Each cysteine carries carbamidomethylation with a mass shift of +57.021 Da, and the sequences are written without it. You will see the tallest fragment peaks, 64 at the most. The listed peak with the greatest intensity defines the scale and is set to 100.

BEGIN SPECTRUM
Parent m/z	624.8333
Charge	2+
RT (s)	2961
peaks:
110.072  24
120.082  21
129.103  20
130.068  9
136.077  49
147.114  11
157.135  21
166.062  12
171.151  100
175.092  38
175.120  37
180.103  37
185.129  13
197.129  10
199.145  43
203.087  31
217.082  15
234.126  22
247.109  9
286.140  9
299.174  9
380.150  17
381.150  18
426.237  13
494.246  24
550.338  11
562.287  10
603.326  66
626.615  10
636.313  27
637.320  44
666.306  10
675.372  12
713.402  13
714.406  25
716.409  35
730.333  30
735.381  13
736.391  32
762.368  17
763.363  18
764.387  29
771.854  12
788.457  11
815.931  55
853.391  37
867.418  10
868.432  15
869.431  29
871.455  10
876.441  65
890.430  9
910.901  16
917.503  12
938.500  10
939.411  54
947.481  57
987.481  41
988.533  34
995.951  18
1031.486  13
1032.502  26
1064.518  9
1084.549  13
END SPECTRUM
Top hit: IM(ox)AEIISNDVK, probability 90%
PTMs: oxidation on M2; Matched intensity: 8%
What each peak is: 129.103 is y1-H2O, 147.114 is y1, 197.129 is b2-CH4SO, 562.287 is y5, 675.372 is y6, 788.457 is y7, 917.503 is y8, 988.533 is y9, 1084.549 is b10-H2O

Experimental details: Digestion of the proteins employed trypsin. These are HCD spectra acquired on Orbitrap Fusion Lumos.